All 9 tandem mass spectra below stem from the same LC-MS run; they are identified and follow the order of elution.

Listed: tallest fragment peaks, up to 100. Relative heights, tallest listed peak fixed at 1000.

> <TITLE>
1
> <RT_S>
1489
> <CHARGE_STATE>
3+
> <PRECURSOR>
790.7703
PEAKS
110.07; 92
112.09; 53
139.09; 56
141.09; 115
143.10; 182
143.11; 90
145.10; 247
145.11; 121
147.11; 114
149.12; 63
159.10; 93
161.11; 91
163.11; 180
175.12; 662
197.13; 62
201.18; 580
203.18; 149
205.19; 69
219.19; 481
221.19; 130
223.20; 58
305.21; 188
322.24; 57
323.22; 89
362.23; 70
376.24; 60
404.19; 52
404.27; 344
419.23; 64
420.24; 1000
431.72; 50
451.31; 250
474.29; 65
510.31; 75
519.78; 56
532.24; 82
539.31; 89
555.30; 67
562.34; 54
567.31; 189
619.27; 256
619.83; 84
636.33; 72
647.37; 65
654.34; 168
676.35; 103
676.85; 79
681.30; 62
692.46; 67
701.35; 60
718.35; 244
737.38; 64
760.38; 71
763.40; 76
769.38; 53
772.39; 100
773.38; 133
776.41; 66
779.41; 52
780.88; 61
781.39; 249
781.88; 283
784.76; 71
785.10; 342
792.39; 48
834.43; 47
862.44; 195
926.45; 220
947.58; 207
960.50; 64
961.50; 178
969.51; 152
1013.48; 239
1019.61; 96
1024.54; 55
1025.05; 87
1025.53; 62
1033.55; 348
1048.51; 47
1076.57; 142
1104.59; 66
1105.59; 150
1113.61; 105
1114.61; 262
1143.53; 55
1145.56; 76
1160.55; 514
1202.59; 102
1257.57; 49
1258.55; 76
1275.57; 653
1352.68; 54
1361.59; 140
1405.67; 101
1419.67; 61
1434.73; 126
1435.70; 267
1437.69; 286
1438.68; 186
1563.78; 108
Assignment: [+304.2054]-ARDEYVAQNPDSIRK[+304.2054], probability 90%
Modified residues: an iTRAQ 8-plex tag on the N-terminus and an iTRAQ 8-plex tag on K15; Error: -0.9 ppm; Precursor neutral mass: 2369.289 Da
Fragment matches:
404.27	y4++
785.10	precursor-NH3+++
451.31	y1
773.38	b11-H2O++
1563.78	b11
676.35	b9++
1019.61	y6
510.31	y6++
784.76	precursor-H2O+++
555.30	b7++
776.41	b4
647.37	b3
960.50	b14++
376.24	b1
519.78	b6++
112.09	immonium R-NH3

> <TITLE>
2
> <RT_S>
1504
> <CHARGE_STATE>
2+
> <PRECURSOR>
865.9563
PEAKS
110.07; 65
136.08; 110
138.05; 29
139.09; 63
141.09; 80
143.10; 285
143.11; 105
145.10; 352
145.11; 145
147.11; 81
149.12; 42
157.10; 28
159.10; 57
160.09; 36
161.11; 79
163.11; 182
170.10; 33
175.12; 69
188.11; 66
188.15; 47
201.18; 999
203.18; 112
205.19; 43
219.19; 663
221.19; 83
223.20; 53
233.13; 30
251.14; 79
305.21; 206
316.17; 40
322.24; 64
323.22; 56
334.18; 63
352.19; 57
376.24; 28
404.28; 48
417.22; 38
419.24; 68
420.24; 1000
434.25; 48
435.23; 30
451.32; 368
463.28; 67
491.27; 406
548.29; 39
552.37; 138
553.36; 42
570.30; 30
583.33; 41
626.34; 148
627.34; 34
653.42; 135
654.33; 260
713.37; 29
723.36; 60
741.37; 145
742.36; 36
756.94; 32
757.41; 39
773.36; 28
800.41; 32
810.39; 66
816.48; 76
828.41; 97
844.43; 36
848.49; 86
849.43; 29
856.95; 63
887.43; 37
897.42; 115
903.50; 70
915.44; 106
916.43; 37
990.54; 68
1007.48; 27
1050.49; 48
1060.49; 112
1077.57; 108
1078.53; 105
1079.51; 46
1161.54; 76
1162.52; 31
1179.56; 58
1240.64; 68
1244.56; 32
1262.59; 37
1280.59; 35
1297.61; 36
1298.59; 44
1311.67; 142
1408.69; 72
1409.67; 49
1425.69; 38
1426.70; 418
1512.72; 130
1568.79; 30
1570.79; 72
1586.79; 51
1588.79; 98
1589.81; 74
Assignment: [+304.2054]-DAYSSSYTTK[+304.2054], probability 99%
Modified residues: an iTRAQ 8-plex tag on the N-terminus and an iTRAQ 8-plex tag on K10; Error: -0.2 ppm; Precursor neutral mass: 1729.898 Da
Fragment matches:
420.24	b1
491.27	b2
451.32	y1
654.33	b3
626.34	a3
741.37	b4
1311.67	y9
552.37	y2
653.42	y3
897.42	b6-H2O
1060.49	b7-H2O
136.08	immonium Y
1077.57	y7
915.44	b6
828.41	b5
816.48	y4
1161.54	b8-H2O
903.50	y5
990.54	y6
1240.64	y8
463.28	a2
810.39	b5-H2O
856.95	precursor-H2O++
723.36	b4-H2O
1179.56	b8
1262.59	b9-H2O
1280.59	b9
800.41	a5
713.37	a4

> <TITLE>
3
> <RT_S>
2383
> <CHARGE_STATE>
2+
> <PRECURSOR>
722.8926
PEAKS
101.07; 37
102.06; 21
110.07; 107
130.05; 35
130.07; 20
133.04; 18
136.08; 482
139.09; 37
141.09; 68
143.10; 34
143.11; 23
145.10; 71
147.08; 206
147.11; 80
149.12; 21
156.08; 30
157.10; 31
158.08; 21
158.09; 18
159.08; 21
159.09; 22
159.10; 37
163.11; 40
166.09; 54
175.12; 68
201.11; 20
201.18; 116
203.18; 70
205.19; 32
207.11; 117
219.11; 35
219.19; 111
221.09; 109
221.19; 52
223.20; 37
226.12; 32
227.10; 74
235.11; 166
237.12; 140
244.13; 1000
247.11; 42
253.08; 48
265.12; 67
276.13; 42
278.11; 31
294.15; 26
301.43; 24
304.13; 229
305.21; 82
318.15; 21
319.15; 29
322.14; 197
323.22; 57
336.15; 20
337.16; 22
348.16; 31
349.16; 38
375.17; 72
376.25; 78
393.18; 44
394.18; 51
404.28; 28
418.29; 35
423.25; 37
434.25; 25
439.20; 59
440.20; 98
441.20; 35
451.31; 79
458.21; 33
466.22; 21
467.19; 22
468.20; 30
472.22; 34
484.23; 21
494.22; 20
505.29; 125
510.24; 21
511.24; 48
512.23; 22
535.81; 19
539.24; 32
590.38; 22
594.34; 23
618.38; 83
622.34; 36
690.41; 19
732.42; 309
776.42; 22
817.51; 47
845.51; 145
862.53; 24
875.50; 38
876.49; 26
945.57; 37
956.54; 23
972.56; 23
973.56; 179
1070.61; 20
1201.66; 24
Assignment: [+304.2054]-AELNIQPMPQ, probability 99%
Modified residues: an iTRAQ 8-plex tag on the N-terminus; Error: +0.5 ppm; Precursor neutral mass: 1443.771 Da
Fragment matches:
244.13	y2
732.42	b4
147.08	y1
973.56	b6
845.51	b5
505.29	b2
618.38	b3
376.25	b1
227.10	y2-NH3
375.17	y3
817.51	a5
101.07	immonium Q
130.05	y1-NH3
472.22	y4
226.12	y2-H2O
1201.66	b8
956.54	b6-NH3
590.38	a3
102.06	immonium E
1070.61	b7

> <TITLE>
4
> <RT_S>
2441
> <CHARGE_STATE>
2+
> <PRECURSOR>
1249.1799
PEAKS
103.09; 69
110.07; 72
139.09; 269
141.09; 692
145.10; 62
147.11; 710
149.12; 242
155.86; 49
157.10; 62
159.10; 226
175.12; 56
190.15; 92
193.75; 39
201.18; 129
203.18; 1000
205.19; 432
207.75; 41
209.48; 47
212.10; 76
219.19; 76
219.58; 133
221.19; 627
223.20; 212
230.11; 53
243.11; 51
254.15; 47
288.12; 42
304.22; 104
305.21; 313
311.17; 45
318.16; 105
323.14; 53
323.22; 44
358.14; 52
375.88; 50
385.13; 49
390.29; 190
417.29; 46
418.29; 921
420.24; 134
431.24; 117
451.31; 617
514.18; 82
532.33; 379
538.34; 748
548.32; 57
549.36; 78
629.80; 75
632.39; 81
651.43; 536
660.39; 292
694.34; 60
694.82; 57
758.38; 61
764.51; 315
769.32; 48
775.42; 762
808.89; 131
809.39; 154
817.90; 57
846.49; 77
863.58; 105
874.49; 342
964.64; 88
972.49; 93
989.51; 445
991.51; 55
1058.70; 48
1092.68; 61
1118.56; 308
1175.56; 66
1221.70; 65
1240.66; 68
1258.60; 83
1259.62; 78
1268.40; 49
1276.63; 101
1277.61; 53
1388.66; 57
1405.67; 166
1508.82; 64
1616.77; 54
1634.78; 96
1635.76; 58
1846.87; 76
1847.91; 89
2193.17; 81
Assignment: [+304.2054]-LNQDVDEGTEQTVILSK[+304.2054], probability 99%
Modified residues: an iTRAQ 8-plex tag on the N-terminus and an iTRAQ 8-plex tag on K17; Error: -3.2 ppm; Precursor neutral mass: 2496.345 Da
Fragment matches:
418.29	b1
775.42	b4
538.34	y2
451.31	y1
651.43	y3
989.51	b6
532.33	b2
874.49	b5
764.51	y4
1118.56	b7
660.39	b3
390.29	a1
1405.67	b10
863.58	y5
1276.63	b9
1634.78	b12
972.49	b6-NH3
964.64	y6
1258.60	b9-H2O
632.39	a3
1259.62	b9-NH3
846.49	a5
212.10	int QT-H2O
1240.66	precursor-NH3++
1175.56	b8
1508.82	y11
758.38	b4-NH3
1092.68	y7
1388.66	b10-NH3
1616.77	b12-H2O
230.11	int QT
358.14	int NQD
243.11	int NQ
288.12	int EGT

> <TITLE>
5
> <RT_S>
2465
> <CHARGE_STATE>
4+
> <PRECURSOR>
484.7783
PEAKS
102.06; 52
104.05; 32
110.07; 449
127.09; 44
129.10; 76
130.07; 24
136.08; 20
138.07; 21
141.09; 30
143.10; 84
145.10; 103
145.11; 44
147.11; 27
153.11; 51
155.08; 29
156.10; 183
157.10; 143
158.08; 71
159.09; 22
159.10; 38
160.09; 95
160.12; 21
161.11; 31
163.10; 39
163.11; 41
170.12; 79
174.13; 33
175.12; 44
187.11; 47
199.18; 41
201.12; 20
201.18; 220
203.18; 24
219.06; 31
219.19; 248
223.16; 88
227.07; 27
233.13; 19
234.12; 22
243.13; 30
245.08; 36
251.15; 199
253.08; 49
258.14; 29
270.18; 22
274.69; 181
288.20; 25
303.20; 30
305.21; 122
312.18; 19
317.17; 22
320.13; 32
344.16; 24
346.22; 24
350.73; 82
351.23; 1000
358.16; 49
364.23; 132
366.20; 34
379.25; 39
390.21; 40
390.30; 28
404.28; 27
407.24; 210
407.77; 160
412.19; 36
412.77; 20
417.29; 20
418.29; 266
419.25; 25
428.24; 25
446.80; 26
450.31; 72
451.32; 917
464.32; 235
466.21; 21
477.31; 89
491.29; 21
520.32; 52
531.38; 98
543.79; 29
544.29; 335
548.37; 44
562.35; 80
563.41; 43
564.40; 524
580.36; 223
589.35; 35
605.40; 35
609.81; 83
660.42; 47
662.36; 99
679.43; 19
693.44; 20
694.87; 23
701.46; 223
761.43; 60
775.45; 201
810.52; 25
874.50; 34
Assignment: [+304.2054]-WVRPEDMLGPK[+304.2054], probability 95%
Modified residues: an iTRAQ 8-plex tag on the N-terminus and an iTRAQ 8-plex tag on K11; Error: -1.1 ppm; Precursor neutral mass: 1935.084 Da
Fragment matches:
451.32	y1
544.29	b6++
274.69	y2++
305.21	intact tag
609.81	b7++
102.06	immonium E
548.37	y2
605.40	y3
104.05	immonium M
303.20	y3++
694.87	b9++
159.09	immonium W
491.29	b1

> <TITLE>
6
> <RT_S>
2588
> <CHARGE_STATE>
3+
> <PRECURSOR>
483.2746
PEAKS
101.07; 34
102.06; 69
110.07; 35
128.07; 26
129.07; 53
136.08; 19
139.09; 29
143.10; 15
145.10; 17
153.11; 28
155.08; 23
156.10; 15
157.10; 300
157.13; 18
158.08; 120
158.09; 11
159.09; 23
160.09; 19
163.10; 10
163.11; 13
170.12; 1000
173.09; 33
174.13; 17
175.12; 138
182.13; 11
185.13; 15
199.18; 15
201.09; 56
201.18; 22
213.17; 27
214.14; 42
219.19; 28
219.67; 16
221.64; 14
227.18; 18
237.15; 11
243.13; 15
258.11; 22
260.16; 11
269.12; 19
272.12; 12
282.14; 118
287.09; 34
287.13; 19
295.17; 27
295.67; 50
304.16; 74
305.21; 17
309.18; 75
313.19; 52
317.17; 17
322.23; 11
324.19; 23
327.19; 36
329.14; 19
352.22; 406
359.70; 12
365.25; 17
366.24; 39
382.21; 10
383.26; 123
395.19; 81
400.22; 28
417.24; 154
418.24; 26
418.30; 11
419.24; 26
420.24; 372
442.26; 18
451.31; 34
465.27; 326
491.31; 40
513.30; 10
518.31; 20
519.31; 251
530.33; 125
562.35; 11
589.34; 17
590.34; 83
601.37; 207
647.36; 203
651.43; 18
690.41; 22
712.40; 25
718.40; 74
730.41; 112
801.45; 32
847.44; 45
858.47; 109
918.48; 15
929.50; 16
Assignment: [+304.2054]-DVAGAEALLER, probability 99%
Modified residues: an iTRAQ 8-plex tag on the N-terminus; Error: +2.4 ppm; Precursor neutral mass: 1446.802 Da
Fragment matches:
420.24	b1
519.31	b2
601.37	y5
647.36	b4
417.24	y3
175.12	y1
530.33	y4
730.41	y6
858.47	y8
590.34	b3
718.40	b5
304.16	y2
102.06	immonium E
847.44	b6
491.31	a2
801.45	y7
400.22	y3-NH3
712.40	y6-H2O
690.41	a5
258.11	int GAE
329.14	int AGAE
287.13	y2-NH3
929.50	y9
918.48	b7
272.12	int AEA
158.09	y1-NH3
562.35	a3
513.30	y4-NH3

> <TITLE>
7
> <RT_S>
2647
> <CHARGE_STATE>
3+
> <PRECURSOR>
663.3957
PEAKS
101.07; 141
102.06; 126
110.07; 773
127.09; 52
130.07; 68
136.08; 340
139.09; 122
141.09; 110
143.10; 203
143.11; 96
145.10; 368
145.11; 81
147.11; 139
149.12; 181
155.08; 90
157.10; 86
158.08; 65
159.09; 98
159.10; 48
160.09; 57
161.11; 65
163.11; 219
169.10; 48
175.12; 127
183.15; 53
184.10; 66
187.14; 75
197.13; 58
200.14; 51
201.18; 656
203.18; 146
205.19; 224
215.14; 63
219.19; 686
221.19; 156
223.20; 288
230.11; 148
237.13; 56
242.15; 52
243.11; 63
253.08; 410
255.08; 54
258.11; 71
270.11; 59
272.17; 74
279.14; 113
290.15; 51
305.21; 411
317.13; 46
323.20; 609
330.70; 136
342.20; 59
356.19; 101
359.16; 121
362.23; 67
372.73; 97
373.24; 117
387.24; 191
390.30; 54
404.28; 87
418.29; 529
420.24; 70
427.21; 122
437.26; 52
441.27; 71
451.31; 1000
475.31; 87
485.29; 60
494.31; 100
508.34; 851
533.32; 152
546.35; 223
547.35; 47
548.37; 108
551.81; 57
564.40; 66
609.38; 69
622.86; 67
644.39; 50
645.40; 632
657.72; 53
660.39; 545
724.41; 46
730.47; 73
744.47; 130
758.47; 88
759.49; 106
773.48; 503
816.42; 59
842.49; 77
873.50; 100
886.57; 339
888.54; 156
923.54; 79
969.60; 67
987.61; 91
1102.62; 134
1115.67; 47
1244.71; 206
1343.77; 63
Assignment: [+304.2054]-LQNIITQEVHGK[+304.2054], probability 99%
Modified residues: an iTRAQ 8-plex tag on the N-terminus and an iTRAQ 8-plex tag on K12; Error: -1.2 ppm; Precursor neutral mass: 1987.165 Da
Fragment matches:
451.31	y1
508.34	y2
110.07	immonium H
645.40	y3
323.20	y3++
660.39	b3
418.29	b1
773.48	b4
305.21	intact tag
886.57	b5
546.35	b2
1244.71	b8
230.11	int TQ
101.07	immonium Q
1102.62	y7
744.47	y4
102.06	immonium E
359.16	int TQE
356.19	int QNI
873.50	y5
372.73	y4++
987.61	b6
187.14	int IT-CO
258.11	int QE
969.60	b6-H2O
215.14	int IT
1343.77	b9
243.11	int QN
197.13	int IT-H2O
551.81	y7++
237.13	int VH
390.30	a1
657.72	precursor-NH3+++
437.26	y5++
1115.67	b7

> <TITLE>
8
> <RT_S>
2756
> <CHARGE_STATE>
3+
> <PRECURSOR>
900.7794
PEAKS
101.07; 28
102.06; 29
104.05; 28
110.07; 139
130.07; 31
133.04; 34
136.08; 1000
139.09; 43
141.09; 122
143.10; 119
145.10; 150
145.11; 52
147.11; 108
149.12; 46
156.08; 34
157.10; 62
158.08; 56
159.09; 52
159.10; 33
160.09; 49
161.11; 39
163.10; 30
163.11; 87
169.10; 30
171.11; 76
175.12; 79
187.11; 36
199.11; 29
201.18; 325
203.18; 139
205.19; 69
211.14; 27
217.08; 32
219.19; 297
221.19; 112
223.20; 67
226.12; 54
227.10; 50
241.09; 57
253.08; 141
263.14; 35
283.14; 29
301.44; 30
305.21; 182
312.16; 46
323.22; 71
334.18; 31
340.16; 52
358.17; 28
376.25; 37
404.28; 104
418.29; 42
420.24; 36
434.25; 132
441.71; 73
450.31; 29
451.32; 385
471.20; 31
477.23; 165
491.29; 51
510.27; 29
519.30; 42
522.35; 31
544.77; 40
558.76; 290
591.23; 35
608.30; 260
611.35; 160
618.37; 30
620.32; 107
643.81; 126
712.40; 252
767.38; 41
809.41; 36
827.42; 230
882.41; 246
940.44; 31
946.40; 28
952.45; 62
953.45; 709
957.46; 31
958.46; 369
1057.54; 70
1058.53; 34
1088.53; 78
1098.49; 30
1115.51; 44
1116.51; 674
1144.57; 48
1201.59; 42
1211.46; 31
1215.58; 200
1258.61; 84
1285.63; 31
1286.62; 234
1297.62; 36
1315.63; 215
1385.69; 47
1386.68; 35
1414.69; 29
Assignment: [+304.2054]-EGEFDAYVAVGGGSVMDTC[+57.0215]K[+304.2054], probability 99%
Modified residues: an iTRAQ 8-plex tag on the N-terminus, carbamidomethylation on C19 and an iTRAQ 8-plex tag on K20; Error: +4.9 ppm; Precursor neutral mass: 2699.316 Da
Fragment matches:
136.08	immonium Y
953.45	b6
1116.51	b7
451.32	y1
958.46	y5
712.40	y3
882.41	b5
1286.62	b9
827.42	y4
1315.63	y10
1215.58	b8
305.21	intact tag
611.35	y2
434.25	b1
620.32	b3
1258.61	y9
171.11	int VA
157.10	int VG
1144.57	y7
1385.69	b10
1201.59	y8
767.38	b4
809.41	y4-H2O
187.11	int SV
1297.62	y10-H2O
263.14	int YV
133.04	immonium C(cam)
217.08	int DT
334.18	int AYV
169.10	int SV-H2O
102.06	immonium E
1414.69	y11
104.05	immonium M

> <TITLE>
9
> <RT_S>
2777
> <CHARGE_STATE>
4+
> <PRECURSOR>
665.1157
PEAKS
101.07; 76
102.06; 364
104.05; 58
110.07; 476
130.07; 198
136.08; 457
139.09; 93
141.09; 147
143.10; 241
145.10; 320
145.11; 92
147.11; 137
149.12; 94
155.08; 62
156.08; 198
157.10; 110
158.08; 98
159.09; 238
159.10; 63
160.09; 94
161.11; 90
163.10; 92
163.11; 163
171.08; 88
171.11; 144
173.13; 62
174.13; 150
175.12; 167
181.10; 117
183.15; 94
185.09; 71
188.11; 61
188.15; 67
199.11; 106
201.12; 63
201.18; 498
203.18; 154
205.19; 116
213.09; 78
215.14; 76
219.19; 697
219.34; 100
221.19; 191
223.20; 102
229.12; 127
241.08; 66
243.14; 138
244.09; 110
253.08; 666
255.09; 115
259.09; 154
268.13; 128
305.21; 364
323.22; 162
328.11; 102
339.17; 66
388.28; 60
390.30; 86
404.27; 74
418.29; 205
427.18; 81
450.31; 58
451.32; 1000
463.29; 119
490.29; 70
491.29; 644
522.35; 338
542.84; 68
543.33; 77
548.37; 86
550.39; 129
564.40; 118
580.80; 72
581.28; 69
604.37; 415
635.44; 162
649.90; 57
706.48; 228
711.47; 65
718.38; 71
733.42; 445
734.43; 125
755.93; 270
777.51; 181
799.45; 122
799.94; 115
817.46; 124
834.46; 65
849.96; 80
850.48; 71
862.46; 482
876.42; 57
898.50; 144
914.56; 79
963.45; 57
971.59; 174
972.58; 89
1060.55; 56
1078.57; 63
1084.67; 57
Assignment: [+304.2054]-WIEEPTSPDDVLGHAAIAK[+304.2054], probability 99%
Modified residues: an iTRAQ 8-plex tag on the N-terminus and an iTRAQ 8-plex tag on K19; Error: +0.6 ppm; Precursor neutral mass: 2656.434 Da
Fragment matches:
451.32	y1
491.29	b1
862.46	b4
110.07	immonium H
733.42	b3
604.37	b2
102.06	immonium E
522.35	y2
755.93	y12++
159.09	immonium W
706.48	y4
777.51	y5
971.59	y7
635.44	y3
898.50	y15++
799.45	y13++
463.29	a1
328.11	int PDD
427.18	int PDDV
849.96	y14++
914.56	y6
542.84	y8++
834.46	a4
649.90	y10++
1084.67	y8
1060.55	b6

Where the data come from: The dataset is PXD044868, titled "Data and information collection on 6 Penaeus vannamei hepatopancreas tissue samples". This one is from Penaeus vannamei. The sample: material: hepatopancreas; treatment: white spot syndrome virus infection; time: 12 h post infection. Enzymatic digestion was performed using trypsin. Instrument for these spectra: Q Exactive HF.